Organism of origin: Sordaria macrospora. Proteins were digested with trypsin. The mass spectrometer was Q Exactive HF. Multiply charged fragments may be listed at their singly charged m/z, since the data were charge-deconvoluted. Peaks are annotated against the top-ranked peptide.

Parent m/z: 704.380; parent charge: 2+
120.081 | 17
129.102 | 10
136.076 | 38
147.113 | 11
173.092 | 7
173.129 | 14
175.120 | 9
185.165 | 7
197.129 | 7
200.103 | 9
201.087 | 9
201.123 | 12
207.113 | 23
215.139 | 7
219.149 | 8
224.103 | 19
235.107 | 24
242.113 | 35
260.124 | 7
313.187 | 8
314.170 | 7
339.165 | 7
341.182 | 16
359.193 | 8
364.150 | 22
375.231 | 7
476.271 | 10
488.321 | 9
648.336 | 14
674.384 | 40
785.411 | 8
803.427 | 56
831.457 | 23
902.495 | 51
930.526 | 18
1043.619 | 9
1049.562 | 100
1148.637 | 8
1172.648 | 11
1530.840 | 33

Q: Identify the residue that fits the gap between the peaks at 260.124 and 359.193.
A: Delta = 99.069; match: valine (V) (residue mass 99.068).

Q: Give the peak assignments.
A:
m/z 120.081: Imm-F
m/z 173.129: TV-CO internal
m/z 175.120: y1
m/z 201.123: TV internal
m/z 242.113: b3-H2O
m/z 260.124: b3
m/z 341.182: b4-H2O
m/z 359.193: b4
m/z 375.231: y3
m/z 488.321: y4
m/z 674.384: y6
m/z 785.411: y7-H2O
m/z 803.427: y7
m/z 902.495: y8
m/z 1049.562: y9
m/z 1148.637: y10

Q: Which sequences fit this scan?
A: GTTVFVEGELSLR
Confidence: 0.99

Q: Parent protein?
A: Single-stranded DNA-binding protein (SMACR_02284, A0A8S8ZKF1), residues 92 to 104.

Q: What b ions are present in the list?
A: b3 and b4.

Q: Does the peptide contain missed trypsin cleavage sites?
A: Zero missed sites.